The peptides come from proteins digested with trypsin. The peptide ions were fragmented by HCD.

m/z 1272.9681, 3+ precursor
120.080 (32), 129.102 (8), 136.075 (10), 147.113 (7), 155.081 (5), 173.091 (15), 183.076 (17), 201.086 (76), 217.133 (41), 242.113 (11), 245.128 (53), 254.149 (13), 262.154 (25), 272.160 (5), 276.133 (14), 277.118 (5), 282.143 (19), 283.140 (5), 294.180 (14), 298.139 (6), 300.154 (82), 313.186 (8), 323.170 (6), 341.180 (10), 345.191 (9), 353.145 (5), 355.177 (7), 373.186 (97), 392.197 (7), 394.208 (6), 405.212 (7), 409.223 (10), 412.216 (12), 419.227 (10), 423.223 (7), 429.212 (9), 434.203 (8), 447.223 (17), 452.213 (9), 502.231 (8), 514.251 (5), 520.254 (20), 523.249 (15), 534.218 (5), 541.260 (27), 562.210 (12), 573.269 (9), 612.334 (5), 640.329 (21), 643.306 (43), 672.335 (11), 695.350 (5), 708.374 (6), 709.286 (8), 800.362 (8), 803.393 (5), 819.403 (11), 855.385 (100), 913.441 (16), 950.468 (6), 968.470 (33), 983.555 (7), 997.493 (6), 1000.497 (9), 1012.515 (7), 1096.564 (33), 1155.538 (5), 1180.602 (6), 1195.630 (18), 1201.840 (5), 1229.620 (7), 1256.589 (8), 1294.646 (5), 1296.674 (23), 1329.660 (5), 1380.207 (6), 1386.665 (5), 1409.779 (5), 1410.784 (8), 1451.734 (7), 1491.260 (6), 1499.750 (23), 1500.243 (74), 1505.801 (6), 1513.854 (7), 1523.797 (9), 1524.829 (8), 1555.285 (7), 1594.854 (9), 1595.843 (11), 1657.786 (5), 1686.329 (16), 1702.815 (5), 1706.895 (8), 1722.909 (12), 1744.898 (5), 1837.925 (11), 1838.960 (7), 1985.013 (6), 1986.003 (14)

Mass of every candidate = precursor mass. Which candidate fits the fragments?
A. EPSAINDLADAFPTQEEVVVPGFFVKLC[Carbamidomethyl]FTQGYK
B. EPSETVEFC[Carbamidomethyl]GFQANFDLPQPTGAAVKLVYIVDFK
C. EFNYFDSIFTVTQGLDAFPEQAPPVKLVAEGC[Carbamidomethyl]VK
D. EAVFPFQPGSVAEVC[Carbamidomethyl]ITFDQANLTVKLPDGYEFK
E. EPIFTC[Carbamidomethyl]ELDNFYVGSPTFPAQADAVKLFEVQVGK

Option D. The b and y ion matches total 2 for A, 3 for B, 2 for C, 22 for D and 1 for E.

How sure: 0.99
Peak labels: imm(F) 120.080 | y1-H2O 129.102 | imm(Y) 136.075 | y1 147.113 | int. PG 155.081 | a2 173.091 | b2-H2O 183.076 | b2 201.086 | int. FP-CO 217.133 | int. PGS 242.113 | int. FP 245.128 | a3 272.160 | int. FQ 276.133 | int. EF 277.118 | b3-H2O 282.143 | int. QPG 283.140 | y2 294.180 | b3 300.154 | int. PGSV 341.180 | int. PFQ 373.186 | int. FPF 392.197 | y3-H2O 405.212 | int. PGSVA 412.216 | a4 419.227 | y3 423.223 | b4-H2O 429.212 | b4 447.223 | int. EVC[Carbamidomethyl]I 502.231 | int. FPFQ 520.254 | int. PGSVAE 541.260 | int. PDGYE 562.210 | y11-NH3++ 640.329 | y5 643.306 | int. PDGYEF 709.286 | b7 819.403 | y7 855.385 | y8-H2O 950.468 | y8 968.470 | y9 1096.564 | y10 1195.630 | y21++ 1229.620 | y11 1296.674 | y23++ 1329.660 | y12 1409.779 | y12 isotope 1410.784 | y27++ 1499.750 | y27++ isotope 1500.243 | y13-H2O 1505.801 | y13 1523.797 | y14 1594.854 | y15 1722.909 | y16 1837.925 | y17 1985.013